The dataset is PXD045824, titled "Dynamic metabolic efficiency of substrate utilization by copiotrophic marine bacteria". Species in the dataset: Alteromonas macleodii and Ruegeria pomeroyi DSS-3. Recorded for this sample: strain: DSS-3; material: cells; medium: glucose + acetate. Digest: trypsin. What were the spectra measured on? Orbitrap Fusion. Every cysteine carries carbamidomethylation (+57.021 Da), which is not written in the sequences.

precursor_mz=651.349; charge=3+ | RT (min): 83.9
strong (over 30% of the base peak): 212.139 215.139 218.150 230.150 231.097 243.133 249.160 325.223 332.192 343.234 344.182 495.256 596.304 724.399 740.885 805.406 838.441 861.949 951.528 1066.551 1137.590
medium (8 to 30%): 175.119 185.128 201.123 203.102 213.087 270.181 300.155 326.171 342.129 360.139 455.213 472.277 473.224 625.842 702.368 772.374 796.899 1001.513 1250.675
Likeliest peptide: TKLETELADLNKTYNAK 99%
Modified residues: none
Formula: C85H142N22O30
Theoretical neutral mass: 1951.0262 Da
Explained intensity: 91%
Bond coverage: 13 of 16
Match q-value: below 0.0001
Protein: Uncharacterized protein (SPO3325, Q5LN87)
Matched peaks:
ion	m/z
internal LA	185.128
y2-NH3	201.123
internal ET-CO	203.102
b2-H2O	212.139
internal ET-H2O	213.087
internal LE-CO	215.139
y2	218.150
b2	230.150
internal ET	231.097
internal LE	243.133
internal LAD	300.155
b3-H2O	325.223
internal LET-H2O	326.171
y3	332.192
internal ETE-H2O	342.129
b3	343.234
internal LET	344.182
internal ETE	360.139
b4	472.277
internal LETE	473.224
y4	495.256
y5	596.304
y11^2	625.842
b6	702.368
y6	724.399
y13^2	740.885
y14-NH3^2	796.899
y14^2	805.406
y7	838.441
y15^2	861.949
y8	951.528
b9	1001.513
y9	1066.551
y10	1137.590
y11	1250.675